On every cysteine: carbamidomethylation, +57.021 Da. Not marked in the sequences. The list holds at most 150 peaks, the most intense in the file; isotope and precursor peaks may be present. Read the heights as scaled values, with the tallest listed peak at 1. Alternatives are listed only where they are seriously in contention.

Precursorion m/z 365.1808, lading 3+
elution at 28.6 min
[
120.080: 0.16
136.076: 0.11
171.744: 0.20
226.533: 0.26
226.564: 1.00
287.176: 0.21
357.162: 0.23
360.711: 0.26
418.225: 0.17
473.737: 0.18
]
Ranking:
  EEDFERLR	probable
Formula: C46H72N14O17
Calculated monoisotopic mass: 1092.5200 Da
Share of listed intensity explained: 35%
Bond coverage: 3 of 7
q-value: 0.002
From protein: Flavodoxin (ENT72_08570, A0A172T2P3)
Precursor neutral mass: 1092.521 Da
Stretches of unproven order: E5-R8
Fragment assignments: 120.080 = F immonium, 287.176 = y4++, 360.711 = y5++, 418.225 = y6++, 473.737 = y7-H2O++

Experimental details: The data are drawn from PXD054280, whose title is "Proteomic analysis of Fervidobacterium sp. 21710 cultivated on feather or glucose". Conditions of this sample: organism: Fervidobacterium sp; strain: DSM 21710; genome: CP126500. Proteolysis was carried out with trypsin. The mass spectrometer used for acquisition was Orbitrap Exploris 480.